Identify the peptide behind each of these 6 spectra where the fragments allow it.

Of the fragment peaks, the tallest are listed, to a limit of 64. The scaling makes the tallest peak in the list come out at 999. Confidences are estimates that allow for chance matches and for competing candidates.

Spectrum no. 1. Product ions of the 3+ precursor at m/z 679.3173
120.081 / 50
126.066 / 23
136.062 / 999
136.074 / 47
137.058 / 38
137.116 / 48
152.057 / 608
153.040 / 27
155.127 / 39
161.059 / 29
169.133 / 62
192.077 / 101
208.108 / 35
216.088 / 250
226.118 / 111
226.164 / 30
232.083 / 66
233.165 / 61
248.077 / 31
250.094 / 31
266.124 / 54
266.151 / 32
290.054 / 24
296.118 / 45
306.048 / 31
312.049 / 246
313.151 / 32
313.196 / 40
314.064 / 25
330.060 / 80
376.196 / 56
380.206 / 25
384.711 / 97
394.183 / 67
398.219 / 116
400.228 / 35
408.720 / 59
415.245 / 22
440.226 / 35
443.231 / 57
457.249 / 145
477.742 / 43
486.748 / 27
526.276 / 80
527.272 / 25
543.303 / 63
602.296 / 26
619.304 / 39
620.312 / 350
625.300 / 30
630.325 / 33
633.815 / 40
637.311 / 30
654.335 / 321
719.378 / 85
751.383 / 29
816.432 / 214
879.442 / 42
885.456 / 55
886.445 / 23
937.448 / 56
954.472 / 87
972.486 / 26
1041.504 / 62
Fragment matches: 155.127 (y1 +K[+8.0142]), 226.164 (y2 +A), 313.196 (y3 +S), 400.228 (y4 +S), 457.249 (y5 +G), 620.312 (y6 +Y), 719.378 (y7 +V), 816.432 (y8 +P), 408.720 (y8^2), 398.219 (b3 +FIH), 526.276 (b4 +Q), 654.335 (b5 +Q), 751.383 (b6 +P), 376.196 (b6^2), 879.442 (b7 +Q), 440.226 (b7^2), 137.116 (y1-H2O), 602.296 (y6-H2O), 885.456 (y9-H3PO4), 443.231 (y9-H3PO4^2), 972.486 (y10-H3PO4), 486.748 (y10-H3PO4^2), 380.206 (b3-H2O), 637.311 (b5-NH3), 233.165 (a2), 313.151 (int. PQS), 394.183 (int. HQQ), 120.081 (immonium F), 136.074 (immonium Y), 527.272 (b4+i), 886.445 (y9-H3PO4+i)
First choice: FIHQQPQSSS[+79.9663]PVYGSSAK[+8.0142] - 95%
Precursor error: +0.4 ppm; Residues whose order the peaks leave open: F1-H3, S8-S10

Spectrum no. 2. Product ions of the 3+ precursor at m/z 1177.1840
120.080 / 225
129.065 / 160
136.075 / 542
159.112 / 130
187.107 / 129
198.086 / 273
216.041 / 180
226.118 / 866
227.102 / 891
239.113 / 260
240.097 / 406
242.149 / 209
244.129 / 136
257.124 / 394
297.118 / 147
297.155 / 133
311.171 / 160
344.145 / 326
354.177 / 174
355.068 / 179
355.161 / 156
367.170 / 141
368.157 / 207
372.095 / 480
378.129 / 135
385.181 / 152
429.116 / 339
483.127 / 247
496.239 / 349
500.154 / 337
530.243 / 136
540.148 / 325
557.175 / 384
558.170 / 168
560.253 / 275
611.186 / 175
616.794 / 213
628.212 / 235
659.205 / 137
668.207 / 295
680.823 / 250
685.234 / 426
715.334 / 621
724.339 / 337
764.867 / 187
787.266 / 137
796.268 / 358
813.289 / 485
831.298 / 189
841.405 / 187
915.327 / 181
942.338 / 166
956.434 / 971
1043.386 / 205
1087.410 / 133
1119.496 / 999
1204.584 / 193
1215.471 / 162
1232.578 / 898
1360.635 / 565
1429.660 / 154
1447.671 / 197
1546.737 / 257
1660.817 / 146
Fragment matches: nothing assigned
First choice: unidentified

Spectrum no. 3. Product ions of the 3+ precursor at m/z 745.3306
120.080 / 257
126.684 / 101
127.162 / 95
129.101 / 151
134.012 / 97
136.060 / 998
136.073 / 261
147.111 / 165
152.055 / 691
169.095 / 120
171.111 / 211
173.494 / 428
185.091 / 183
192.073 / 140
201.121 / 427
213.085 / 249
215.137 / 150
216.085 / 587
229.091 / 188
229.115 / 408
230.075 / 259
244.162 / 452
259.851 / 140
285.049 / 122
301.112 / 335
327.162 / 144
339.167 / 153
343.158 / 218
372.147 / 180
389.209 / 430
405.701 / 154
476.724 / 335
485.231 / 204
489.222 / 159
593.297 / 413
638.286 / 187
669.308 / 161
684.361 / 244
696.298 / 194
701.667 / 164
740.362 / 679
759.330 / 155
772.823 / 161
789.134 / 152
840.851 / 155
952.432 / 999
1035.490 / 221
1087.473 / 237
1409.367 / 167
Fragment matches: nothing assigned
First choice: no reliable match

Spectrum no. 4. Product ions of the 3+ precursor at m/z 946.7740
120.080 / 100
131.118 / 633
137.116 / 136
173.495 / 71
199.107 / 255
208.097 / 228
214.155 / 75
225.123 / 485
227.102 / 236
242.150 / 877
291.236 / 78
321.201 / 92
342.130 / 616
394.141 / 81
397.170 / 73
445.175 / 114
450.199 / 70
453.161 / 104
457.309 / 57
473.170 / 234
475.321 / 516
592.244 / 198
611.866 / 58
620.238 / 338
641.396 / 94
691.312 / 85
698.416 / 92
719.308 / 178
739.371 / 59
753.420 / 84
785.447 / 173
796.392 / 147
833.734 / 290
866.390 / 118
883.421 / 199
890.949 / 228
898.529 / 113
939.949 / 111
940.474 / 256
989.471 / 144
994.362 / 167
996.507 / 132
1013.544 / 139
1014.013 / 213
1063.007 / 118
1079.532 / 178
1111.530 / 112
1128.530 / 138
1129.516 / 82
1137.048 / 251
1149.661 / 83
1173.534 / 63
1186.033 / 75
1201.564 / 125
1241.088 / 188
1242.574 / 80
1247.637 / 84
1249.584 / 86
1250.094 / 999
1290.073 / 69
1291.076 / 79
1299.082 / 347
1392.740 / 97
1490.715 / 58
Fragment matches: 291.236 (y2 +K[+8.0142]K[+8.0142]), 475.321 (y4 +PS), 739.371 (y6 +PS[+79.9663]), 796.392 (y7 +G), 883.421 (y8 +S), 996.507 (y9 +I), 1111.530 (y10 +D), 1247.637 (y11 +K[+8.0142]), 1490.715 (y13 +NE), 939.949 (y16^2 +C[+57.0215]DI), 989.471 (y17^2 +V), 1063.007 (y18^2 +F), 1128.530 (y19^2 +M), 1186.033 (y20^2 +D), 1299.082 (y22^2 +PE), 242.150 (b2 +IQ), 137.116 (y1-H2O), 457.309 (y4-H2O), 641.396 (y6-H3PO4), 698.416 (y7-H3PO4), 785.447 (y8-H3PO4), 866.390 (y8-NH3), 898.529 (y9-H3PO4), 1013.544 (y10-H3PO4), 1149.661 (y11-H3PO4), 1392.740 (y13-H3PO4), 753.420 (y14-H3PO4^2), 890.949 (y16-H3PO4^2), 940.474 (y17-H3PO4^2), 1014.013 (y18-H3PO4^2), 1079.532 (y19-H3PO4^2), 1137.048 (y20-H3PO4^2), 1201.564 (y21-H3PO4^2), 1250.094 (y22-H3PO4^2), 1290.073 (y22-H2O^2), 225.123 (b2-NH3), 214.155 (a2), 199.107 (int. PE-CO), 227.102 (int. PE), 321.201 (int. PSK[+8.0142]), 342.130 (int. PED), 394.141 (int. DMF), 473.170 (int. PEDM), 620.238 (int. PEDMF), 719.308 (int. PEDMFV), 120.080 (immonium F)
First choice: IQPEDMFVC[+57.0215]DINEK[+8.0142]DISGPS[+79.9663]PSK[+8.0142]K[+8.0142] - 98%
Precursor error: -2.7 ppm; Residues whose order the peaks leave open: I1-Q2, P3-E4, C9-I11, N12-E13, P19-S20, P21-S22

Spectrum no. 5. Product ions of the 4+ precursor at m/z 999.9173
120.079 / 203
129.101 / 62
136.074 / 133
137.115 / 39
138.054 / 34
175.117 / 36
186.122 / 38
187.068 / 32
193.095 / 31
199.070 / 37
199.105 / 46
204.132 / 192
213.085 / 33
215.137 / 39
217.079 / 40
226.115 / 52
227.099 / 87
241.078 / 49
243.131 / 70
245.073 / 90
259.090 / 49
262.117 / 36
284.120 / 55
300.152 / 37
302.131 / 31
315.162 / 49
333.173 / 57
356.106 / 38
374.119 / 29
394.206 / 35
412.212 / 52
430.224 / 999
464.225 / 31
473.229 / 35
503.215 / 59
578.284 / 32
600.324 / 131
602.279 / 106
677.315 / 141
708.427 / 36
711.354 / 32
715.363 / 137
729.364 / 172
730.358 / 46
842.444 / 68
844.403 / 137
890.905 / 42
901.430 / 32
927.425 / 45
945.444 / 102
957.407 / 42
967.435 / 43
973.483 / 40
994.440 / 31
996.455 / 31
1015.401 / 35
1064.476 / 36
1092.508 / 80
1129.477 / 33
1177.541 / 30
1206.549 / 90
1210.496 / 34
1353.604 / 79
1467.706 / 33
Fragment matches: nothing assigned
First choice: no reliable match

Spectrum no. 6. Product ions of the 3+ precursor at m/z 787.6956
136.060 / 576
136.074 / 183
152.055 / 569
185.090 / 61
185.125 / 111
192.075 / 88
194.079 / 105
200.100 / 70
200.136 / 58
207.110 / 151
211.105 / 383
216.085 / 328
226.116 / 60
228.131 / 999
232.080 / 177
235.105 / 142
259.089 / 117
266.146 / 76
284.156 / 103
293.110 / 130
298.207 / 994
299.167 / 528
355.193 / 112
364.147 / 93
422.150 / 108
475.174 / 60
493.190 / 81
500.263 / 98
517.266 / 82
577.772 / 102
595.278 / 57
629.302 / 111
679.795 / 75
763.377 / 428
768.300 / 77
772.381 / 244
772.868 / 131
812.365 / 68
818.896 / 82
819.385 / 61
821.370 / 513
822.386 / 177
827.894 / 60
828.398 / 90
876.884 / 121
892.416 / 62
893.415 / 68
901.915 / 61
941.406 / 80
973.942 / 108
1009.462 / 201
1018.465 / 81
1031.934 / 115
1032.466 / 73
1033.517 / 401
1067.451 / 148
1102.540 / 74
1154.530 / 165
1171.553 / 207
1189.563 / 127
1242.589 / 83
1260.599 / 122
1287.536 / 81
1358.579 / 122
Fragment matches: 185.125 (y1 +R[+10.0083]), 298.207 (y2 +L), 500.263 (y4 +SD), 629.302 (y5 +E), 1033.517 (y9), 517.266 (y9^2), 1287.536 (y11 +SS[+79.9663]), 1358.579 (y12 +A), 679.795 (y12^2), 821.370 (y15^2 +PSV), 1031.934 (y18^2 +YEE), 1067.451 (y19^2 +A), 228.131 (b2 +VQ), 299.167 (b3 +A), 1102.540 (y10-H3PO4), 1189.563 (y11-H3PO4), 1260.599 (y12-H3PO4), 772.381 (y15-H3PO4^2), 812.365 (y15-H2O^2), 876.884 (y16-H2O^2), 941.406 (y17-H2O^2), 1018.465 (y19-H3PO4^2), 211.105 (b2-NH3), 200.136 (a2), 185.090 (int. PS), 200.100 (int. QA), 207.110 (int. AY-CO), 235.105 (int. AY), 259.089 (int. EE), 266.146 (int. PSV-H2O), 284.156 (int. PSV), 293.110 (int. YE), 355.193 (int. PSVA), 364.147 (int. AYE), 422.150 (int. YEE), 493.190 (int. AYEE), 136.074 (immonium Y)
First choice: VQAYEEPSVASS[+79.9663]PNGK[+8.0142]ESDLR[+10.0083] - 95%
Precursor error: -0.1 ppm; Residues whose order the peaks leave open: V1-Q2, Y4-E6, P7-V9, S11-S12, P13-K16, S18-D19

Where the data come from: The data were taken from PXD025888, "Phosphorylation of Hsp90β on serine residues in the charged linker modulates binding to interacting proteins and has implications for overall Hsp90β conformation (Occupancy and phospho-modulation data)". The specimen is from Homo sapiens. The mass spectrometer used for acquisition was Orbitrap Fusion.